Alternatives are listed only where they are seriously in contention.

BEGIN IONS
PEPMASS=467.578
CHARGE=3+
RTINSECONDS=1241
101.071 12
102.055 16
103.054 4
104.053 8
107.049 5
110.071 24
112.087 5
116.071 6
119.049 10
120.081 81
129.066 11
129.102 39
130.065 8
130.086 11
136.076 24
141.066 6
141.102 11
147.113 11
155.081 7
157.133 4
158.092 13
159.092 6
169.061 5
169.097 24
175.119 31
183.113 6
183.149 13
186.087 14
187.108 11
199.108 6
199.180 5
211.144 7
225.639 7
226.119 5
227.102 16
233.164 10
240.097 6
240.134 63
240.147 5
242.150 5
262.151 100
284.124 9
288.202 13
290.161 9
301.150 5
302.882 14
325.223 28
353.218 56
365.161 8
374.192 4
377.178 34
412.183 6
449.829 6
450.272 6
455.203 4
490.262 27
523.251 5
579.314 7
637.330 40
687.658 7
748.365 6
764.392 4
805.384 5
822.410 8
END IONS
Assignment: PAAIPEGQFIDSR
ID confidence: secure, 99%
Mods: none
Molecular formula: C62H97N17O20
Monoisotopic mass: 1399.7096 Da
Peptide ends: one end was not made by the enzyme
Stretches of unproven order: P1-A2, G7-Q8
Interpreted peaks: y1 at 175.119, y2 at 262.151, y3 at 377.178, y4 at 490.262, y5 at 637.330, y7 at 822.410, b2 at 169.097, b3 at 240.134, b4 at 353.218, b5 at 450.272, b6 at 579.314, b8 at 764.392, y1-17 at 158.092, y6-17 at 748.365, y6-18^2+ at 374.192, y7-17 at 805.384, a2 at 141.102, a4 at 325.223, IP-28 internal at 183.149, GQ internal at 186.087, PE-28 internal at 199.108, IP internal at 211.144, PE internal at 227.102, PEG internal at 284.124, PEGQ internal at 412.183, immonium Q at 101.071, immonium E at 102.055, immonium R-17 at 112.087, immonium F at 120.081

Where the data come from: Species: Mus musculus. Sample details: treatment: IgG control pull-down. The proteins underwent trypsin digestion. The fragmentation method was HCD, and the measurements were made on Q Exactive.